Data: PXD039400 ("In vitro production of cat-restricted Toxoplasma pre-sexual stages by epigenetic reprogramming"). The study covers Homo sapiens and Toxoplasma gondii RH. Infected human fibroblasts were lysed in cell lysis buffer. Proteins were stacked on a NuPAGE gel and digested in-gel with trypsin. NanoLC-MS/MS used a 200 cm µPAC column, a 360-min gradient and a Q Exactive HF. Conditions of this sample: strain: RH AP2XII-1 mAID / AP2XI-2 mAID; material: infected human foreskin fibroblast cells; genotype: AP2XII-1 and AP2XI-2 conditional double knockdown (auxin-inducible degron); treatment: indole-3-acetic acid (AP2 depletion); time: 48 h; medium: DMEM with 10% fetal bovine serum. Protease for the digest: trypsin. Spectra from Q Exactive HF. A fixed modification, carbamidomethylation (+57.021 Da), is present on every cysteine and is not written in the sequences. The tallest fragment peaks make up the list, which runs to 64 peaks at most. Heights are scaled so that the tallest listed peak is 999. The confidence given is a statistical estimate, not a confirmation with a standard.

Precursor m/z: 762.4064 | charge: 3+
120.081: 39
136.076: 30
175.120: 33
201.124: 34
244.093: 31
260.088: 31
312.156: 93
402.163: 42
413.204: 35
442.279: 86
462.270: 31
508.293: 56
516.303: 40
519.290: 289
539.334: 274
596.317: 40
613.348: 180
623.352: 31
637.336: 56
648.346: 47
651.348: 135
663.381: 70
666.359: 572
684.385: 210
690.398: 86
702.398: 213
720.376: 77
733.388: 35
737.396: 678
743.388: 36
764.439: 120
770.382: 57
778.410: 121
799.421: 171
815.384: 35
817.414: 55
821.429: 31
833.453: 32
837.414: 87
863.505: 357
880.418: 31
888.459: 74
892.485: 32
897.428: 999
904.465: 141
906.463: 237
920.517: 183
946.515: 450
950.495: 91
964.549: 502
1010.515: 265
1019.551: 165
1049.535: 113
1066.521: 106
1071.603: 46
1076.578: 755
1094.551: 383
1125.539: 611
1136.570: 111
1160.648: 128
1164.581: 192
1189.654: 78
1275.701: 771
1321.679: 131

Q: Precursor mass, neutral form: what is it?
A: Evaluating 3 × (m/z − 1.00728) gives 2284.197 Da.

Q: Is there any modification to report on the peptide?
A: No, none.

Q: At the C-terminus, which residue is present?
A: It is arginine (R).

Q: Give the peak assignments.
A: 120.081 is immonium F | 175.120 is y1 | 201.124 is internal VT | 312.156 is internal PVD | 413.204 is internal TPVD | 462.270 is y4 | 519.290 is y5 | 623.352 is a6 | 648.346 is y6-H2O | 651.348 is b6 | 666.359 is y6 | 720.376 is y7-NH3 | 737.396 is y7 | 764.439 is b7 | 863.505 is b8 | 897.428 is y8 | 906.463 is y17-NH3^2+ | 964.549 is b9 | 1010.515 is y9 | 1125.539 is y10 | 1275.701 is b12

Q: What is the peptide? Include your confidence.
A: LLETGHLVTPVDICAFGSSIR
ID confidence: firm, 99%
Other candidates: none